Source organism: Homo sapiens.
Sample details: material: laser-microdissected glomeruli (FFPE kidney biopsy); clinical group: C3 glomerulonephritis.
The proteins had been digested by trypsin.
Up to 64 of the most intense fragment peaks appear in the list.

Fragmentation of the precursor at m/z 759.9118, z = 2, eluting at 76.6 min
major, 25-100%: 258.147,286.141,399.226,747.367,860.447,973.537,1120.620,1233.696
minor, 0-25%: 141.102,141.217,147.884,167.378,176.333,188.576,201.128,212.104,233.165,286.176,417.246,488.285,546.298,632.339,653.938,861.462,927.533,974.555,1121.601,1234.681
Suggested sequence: [+57.0215]-DIIFLLDGSANVGK (70%)
Fragment matches: 258.147: a(2), 286.141: b(2), 399.226: b(3), 860.447: y(9), 747.367: y(8), 973.537: y(10), 1233.696: y(12), 632.339: y(7), 417.246: y(4), 546.298: b(4), 488.285: y(5), 286.176: y(3)-17